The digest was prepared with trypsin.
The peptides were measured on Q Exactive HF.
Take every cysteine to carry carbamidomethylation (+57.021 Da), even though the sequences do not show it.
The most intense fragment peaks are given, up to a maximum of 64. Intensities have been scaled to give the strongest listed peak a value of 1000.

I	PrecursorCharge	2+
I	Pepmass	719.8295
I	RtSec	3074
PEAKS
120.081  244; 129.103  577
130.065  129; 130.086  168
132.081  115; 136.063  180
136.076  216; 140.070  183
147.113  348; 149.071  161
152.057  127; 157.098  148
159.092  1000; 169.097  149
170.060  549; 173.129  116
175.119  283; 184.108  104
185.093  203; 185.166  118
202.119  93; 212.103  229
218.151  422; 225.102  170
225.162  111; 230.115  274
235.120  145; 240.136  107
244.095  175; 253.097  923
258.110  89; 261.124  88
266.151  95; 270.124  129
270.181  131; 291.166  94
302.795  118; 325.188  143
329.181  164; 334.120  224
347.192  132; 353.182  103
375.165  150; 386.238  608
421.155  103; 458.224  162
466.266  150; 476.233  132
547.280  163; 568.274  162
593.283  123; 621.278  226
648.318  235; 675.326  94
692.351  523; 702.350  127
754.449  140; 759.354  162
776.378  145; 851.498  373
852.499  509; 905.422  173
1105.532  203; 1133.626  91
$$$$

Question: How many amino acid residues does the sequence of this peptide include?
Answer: Length: 12 residues.

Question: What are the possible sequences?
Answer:
  WM[+15.9949]SIEQTAEEAK - 0.99

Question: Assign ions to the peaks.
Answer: 147.11: y1; 218.15: y2; 347.19: y3; 476.23: y4; 547.28: y5; 648.32: y6; 776.38: y7; 905.42: y8; 1105.53: y10; 334.12: b2; 421.16: b3; 129.10: y1-H2O; 130.09: y1-NH3; 329.18: y3-H2O; 458.22: y4-H2O; 759.35: y7-NH3; 270.12: b2-CH4SO; 159.09: immonium W

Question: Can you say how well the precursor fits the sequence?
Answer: m/z (calc) = 719.8296; error = -0.1 ppm.